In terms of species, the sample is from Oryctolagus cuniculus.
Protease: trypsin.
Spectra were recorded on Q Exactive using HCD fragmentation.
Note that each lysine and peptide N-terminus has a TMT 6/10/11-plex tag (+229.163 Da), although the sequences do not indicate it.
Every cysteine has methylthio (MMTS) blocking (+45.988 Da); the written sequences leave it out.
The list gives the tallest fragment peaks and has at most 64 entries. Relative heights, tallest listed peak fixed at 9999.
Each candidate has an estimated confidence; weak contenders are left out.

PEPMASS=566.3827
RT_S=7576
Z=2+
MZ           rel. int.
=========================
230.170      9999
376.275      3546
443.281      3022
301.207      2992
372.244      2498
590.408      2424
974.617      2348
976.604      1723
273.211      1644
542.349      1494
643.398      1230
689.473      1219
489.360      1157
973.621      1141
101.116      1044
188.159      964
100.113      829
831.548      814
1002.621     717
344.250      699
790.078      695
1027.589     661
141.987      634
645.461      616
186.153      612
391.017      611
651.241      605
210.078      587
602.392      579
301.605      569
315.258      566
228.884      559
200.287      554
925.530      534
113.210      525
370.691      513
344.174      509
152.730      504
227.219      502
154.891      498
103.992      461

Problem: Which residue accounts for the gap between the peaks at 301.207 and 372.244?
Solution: A residue mass of 71.037, that of alanine (A), matches the observed gap of 71.037.

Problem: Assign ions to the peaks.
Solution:
230.170 → tag ion
376.275 → y1
443.281 → b3
301.207 → b1
372.244 → b2
590.408 → y3
273.211 → a1
542.349 → b4
643.398 → b5
689.473 → y4
489.360 → y2
831.548 → y6
344.250 → a2

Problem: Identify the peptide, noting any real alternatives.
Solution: AAAVTLK (prob. 0.85) / AAAVTIK (prob. 0.15)